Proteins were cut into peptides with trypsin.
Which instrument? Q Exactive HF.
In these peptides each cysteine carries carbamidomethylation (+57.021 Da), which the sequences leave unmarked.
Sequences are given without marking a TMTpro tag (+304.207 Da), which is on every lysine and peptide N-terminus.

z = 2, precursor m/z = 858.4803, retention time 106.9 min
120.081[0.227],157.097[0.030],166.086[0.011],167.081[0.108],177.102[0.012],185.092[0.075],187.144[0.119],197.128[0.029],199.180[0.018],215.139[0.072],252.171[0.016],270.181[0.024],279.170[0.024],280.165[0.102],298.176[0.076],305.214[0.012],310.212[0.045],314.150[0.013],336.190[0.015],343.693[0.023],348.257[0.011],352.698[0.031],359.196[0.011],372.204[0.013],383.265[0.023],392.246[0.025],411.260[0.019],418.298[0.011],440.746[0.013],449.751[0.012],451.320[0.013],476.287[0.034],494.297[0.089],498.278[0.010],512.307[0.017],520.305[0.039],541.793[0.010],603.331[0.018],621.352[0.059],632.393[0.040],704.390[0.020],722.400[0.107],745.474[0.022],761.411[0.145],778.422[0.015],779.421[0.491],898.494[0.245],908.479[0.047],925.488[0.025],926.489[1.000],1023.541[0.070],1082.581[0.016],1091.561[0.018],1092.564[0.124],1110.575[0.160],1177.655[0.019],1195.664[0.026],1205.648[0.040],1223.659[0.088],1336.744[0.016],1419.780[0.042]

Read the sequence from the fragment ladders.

The precursor m/z of 858.4803 at charge 2+ translates to a neutral mass of 1714.946 Da.

Take a proton (1.007) as the start and read the b series from the N-terminus:
b1 392.246: +391.239 = S with the terminal +304.21
b2 520.305: +128.059 = Q
b3 621.352: +101.047 = T
b4 722.400: +101.048 = T
b5 779.421: +57.021 = G
b6 926.489: +147.068 = F
b7 1023.541: +97.052 = P
b8 1110.575: +87.034 = S
b9 1223.659: +113.084 = L/I
b10 1336.744: +113.085 = L/I
Remainder from the last b ion to MH+ minus water: 361.20 = residues left unassigned

Result: SQTTGFPSLL{361.20}, incomplete where a mass is shown. Read L as L or I.

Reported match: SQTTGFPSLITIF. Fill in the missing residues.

361.20: TIF, 361.200 by calculation
Its calculated mass is 1714.947 Da, and the precursor gives 1714.946.

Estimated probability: 0.99
What each peak is:
ion	m/z
b6	926.489
b5	779.421
a6	898.494
imm(F)	120.081
b8	1110.575
b5-H2O	761.411
b8-H2O	1092.564
int. IT-CO	187.144
int. PS-H2O	167.081
b4	722.400
int. PSL-H2O	280.165
b9	1223.659
int. PSL	298.176
int. PS	185.092
int. IT	215.139
b7	1023.541
b3	621.352
b6-H2O	908.479
b11-H2O	1419.780
b9-H2O	1205.648
b2	520.305
int. PS-CO	157.097
int. IT-H2O	197.128
a9	1195.664
b1	392.246
y2	279.170
b4-H2O	704.390
int. PSLI	411.260
int. PSLIT	512.307
a8	1082.581
b10	1336.744
cleaved tag	305.214
y1	166.086